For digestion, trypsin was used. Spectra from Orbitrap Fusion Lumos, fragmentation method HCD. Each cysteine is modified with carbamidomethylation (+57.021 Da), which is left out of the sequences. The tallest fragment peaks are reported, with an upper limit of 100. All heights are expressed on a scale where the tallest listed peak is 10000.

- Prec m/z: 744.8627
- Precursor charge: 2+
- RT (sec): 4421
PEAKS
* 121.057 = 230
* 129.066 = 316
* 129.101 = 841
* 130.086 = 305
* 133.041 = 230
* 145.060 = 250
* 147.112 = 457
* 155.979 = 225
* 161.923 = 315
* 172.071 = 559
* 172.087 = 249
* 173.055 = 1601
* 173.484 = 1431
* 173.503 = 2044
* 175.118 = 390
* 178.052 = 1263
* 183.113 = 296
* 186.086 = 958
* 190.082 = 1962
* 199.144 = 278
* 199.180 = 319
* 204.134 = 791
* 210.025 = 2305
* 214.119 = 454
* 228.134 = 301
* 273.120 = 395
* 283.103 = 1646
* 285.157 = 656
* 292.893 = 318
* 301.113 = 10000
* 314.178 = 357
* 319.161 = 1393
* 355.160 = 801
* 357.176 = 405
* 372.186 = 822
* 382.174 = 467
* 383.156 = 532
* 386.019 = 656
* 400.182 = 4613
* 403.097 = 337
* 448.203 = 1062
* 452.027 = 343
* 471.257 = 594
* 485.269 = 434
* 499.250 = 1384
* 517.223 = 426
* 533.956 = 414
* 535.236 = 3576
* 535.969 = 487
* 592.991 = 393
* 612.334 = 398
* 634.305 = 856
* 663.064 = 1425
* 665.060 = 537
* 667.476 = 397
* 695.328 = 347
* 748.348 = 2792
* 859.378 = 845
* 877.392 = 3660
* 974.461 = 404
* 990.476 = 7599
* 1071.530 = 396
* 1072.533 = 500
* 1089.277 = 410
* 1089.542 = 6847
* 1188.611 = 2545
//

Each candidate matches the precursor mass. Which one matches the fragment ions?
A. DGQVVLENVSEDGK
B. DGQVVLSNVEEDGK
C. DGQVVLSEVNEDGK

Option: A; peptide: DGQVVLENVSEDGK. Match counts for b and y ions: 16 for A, 13 for B and 13 for C.

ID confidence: almost certain, 99%
Fragment ions:
147.112  y1
204.134  y2
319.161  y3
448.203  y4
535.236  y5
634.305  y6
748.348  y7
877.392  y8
990.476  y9
1089.542  y10
1188.611  y11
173.055  b2
301.113  b3
400.182  b4
499.250  b5
612.334  b6
129.101  y1-18
130.086  y1-17
517.223  y5-18
859.378  y8-18
1071.530  y10-18
283.103  b3-18
382.174  b4-18
383.156  b4-17
145.060  a2
273.120  a3
372.186  a4
471.257  a5
186.086  int(GQ)
199.144  int(VV)
214.119  int(NV)
228.134  int(QV)
285.157  int(GQV)
357.176  int(LEN)
1072.533  y10-18 iso1